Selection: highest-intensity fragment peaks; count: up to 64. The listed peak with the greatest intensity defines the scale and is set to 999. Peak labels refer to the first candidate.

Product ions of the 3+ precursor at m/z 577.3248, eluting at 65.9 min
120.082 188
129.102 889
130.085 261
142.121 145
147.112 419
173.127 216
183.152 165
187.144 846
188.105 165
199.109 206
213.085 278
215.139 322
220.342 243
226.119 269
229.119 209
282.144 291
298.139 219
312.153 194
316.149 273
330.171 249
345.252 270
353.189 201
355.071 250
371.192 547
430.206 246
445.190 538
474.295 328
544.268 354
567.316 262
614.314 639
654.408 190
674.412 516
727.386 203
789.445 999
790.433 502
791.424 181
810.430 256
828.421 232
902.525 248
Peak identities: 147.11 y1, 345.25 y3, 173.13 y3^2+, 474.30 y4, 674.41 y6, 789.45 y7, 902.53 y8, 614.31 b6, 727.39 b7, 129.10 y1-18, 130.09 y1-17, 226.12 b2-18, 810.43 b8-18, 298.14 internal IDS-18, 316.15 internal IDS, 371.19 internal PTTA
Top candidate: DKPTTAITIDSIEVVK
Probability correct: 0.99
PTMs: none
Precursor mass error: +0.9 ppm
Protein match: Peptidyl-prolyl cis-trans isomerase (SP_0771, A0A0H2UPH6)
Location: 246-261
Organism: Streptococcus pneumoniae
Order taken from the database: D1-A6, S11-I12

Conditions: Biological source: Streptococcus pneumoniae TIGR4. Experimental condition: strain: TIGR4; material: purified 70S ribosome; genotype: wild type; extract: in-gel trypsin digest, three gel slices. Digestion was done with trypsin. Acquired on Q Exactive HF.